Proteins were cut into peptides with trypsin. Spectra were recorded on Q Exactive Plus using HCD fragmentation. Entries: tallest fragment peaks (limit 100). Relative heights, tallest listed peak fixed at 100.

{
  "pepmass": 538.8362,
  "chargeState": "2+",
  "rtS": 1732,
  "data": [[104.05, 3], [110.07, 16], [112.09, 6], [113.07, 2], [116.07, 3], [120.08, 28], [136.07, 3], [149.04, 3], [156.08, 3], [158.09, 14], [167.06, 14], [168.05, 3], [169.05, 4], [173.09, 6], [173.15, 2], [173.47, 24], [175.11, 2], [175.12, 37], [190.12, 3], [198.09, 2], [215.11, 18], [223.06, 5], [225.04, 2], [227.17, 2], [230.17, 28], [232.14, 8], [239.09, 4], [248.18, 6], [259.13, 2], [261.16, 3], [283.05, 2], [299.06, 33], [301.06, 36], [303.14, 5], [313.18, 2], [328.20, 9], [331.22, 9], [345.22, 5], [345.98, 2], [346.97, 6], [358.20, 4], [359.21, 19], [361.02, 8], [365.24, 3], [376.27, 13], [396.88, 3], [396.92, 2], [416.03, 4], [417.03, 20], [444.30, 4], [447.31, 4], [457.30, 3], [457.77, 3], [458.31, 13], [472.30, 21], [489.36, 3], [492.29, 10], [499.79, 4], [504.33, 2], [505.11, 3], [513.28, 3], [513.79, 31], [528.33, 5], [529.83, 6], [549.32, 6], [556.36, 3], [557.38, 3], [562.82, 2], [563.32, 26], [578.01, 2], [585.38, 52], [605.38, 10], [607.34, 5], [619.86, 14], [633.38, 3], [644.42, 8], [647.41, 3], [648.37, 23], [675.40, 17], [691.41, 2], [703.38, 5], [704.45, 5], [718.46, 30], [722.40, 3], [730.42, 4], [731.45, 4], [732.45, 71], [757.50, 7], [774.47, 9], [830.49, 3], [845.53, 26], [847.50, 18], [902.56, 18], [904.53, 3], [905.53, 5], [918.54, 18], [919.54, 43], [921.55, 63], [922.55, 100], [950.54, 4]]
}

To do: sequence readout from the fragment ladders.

Precursor: m/z 538.8362; charge: 2+; neutral mass: 1075.658 Da.

Beginning at water plus a proton (19.018), read the y ions from the C-terminus:
y1 175.12: +156.10 = R
y2 232.14: +57.02 = G
y3 345.22: +113.08 = L/I
y4 492.29: +147.07 = F
y5 605.38: +113.09 = L/I
y6 718.46: +113.08 = L/I
Last y ion to MH+: 358.21 = E with the terminal +229.16

b series, reading in from the N-terminus, initial value a proton (1.007):
b1 359.21: +358.20 = E with the terminal +229.16
b2 472.30: +113.09 = L/I
b3 585.38: +113.08 = L/I
b4 732.45: +147.07 = F
b5 845.53: +113.08 = L/I
b6 902.56: +57.03 = G
From the final b ion to the full peptide (MH+, water subtracted): 156.09 = R

Match = [TMT6plex]-ELIFIGR, mass (calc.) = 1075.659 Da. The ladders do not distinguish L from I.

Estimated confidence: near certain, 99%
Ion assignments: 175.12 = y1, 232.14 = y2, 345.22 = y3, 492.29 = y4, 605.38 = y5, 718.46 = y6, 359.21 = b1, 472.30 = b2, 585.38 = b3, 732.45 = b4, 845.53 = b5, 902.56 = b6, 158.09 = y1-NH3, 215.11 = y2-NH3, 328.20 = y3-NH3, 331.22 = a1, 444.30 = a2, 557.38 = a3, 704.45 = a4, 529.83 = precursor-H2O²⁺, 112.09 = imm R-NH3, 120.08 = imm F, 230.17 = tag ion